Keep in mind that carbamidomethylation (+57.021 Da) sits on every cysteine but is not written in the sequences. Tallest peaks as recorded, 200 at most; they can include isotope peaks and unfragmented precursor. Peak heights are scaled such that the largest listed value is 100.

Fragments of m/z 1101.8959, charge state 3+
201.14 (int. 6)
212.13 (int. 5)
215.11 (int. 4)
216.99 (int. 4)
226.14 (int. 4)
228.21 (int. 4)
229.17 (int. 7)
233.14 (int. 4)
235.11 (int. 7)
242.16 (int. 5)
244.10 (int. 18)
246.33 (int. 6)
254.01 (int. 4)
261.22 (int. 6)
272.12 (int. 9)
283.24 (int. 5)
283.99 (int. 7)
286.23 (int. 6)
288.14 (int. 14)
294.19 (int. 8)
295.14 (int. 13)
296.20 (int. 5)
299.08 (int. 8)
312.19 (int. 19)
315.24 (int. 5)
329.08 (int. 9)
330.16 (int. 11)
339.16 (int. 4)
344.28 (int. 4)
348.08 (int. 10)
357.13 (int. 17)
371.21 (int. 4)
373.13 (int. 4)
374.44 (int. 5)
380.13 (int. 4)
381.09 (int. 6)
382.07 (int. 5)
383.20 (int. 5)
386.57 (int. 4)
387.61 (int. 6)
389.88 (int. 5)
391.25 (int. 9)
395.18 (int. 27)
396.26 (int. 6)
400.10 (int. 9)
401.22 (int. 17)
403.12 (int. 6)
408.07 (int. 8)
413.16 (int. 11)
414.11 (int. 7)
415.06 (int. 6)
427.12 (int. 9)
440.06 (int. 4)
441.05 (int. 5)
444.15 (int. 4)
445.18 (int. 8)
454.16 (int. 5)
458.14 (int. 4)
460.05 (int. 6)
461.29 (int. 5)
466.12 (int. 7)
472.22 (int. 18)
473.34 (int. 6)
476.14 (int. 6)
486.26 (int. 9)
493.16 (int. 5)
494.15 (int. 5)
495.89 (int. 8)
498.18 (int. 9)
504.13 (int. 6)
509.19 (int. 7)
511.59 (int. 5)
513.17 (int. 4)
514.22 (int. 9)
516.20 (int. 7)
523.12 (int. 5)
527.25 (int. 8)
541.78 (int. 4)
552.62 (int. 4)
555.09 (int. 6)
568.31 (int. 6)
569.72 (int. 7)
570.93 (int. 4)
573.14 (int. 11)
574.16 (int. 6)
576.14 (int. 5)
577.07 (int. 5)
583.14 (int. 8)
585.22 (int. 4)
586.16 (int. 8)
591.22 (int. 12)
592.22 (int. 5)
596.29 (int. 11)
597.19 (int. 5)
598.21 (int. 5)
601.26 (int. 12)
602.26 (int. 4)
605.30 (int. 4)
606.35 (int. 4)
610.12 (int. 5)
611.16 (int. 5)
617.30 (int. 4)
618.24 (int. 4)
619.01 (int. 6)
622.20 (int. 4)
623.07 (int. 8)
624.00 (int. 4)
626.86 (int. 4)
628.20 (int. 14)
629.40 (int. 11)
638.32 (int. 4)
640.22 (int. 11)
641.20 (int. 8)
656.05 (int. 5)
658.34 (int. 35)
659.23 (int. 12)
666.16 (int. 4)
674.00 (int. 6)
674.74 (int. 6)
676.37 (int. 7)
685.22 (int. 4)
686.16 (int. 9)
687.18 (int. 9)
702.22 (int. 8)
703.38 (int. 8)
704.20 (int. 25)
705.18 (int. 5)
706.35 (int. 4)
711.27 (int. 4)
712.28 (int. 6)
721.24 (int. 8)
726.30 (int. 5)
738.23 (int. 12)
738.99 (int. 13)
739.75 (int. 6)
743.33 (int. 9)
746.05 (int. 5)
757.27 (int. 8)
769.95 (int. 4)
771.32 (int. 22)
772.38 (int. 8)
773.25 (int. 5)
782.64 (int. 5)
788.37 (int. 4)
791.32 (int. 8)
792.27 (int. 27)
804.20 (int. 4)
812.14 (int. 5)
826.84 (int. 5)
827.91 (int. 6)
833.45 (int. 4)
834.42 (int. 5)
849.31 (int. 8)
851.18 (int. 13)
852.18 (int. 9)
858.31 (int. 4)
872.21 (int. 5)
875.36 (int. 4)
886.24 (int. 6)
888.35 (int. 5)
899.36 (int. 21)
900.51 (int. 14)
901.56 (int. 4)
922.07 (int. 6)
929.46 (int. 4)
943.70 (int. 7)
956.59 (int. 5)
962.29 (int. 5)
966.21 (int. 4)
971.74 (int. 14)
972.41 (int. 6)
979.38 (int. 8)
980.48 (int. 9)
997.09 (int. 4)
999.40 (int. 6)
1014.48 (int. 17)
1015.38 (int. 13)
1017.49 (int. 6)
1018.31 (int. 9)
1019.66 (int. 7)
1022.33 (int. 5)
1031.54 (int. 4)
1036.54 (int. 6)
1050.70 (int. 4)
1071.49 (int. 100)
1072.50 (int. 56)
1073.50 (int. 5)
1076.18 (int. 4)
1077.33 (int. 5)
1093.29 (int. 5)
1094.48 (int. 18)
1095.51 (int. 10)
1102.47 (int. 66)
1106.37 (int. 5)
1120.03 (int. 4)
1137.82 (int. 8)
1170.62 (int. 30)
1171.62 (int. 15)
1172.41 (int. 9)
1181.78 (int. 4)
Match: GADISM(ox)IFQDPMTALNPTLTVGDQLGEALLR
Posterior probability: 99%
Other possibilities: none in contention
Elemental formula: C143H235N37O48S2
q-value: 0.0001
Organism: Bacillus subtilis
Observed mass: 3302.666 Da
Labelled peaks:
y10: 1071.49
y10 isotope: 1072.50
y6: 658.34
y11: 1170.62
b7: 704.20
y7: 771.32
y8: 899.36
b10: 1094.48
b3: 244.10
y4: 472.22
b4: 357.13
y3: 401.22
y9: 1014.48
y11 isotope: 1171.62
y2: 288.14
y8 isotope: 900.51
y9 isotope: 1015.38
b6: 591.22
y6 isotope: 659.23
y5: 601.26
b6-H2O: 573.14
b10 isotope: 1095.51
y14 2+: 743.33
a4: 329.08
b9: 979.38
y7 isotope: 772.38
y4 isotope: 473.34
b7 isotope: 705.18
b6 isotope: 592.22
y5 isotope: 602.26
b5: 444.15

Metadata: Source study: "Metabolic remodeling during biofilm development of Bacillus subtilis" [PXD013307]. The sample under study is from Bacillus subtilis subsp. subtilis NCIB 3610 = ATCC 6051 = DSM 10. Sample conditions: strain: NCIB 3610; material: pellicle biofilm cells; time: 32 h. The digest was prepared with trypsin. These are HCD spectra. Low-resolution MS/MS; allow 0.5 m/z on fragment masses.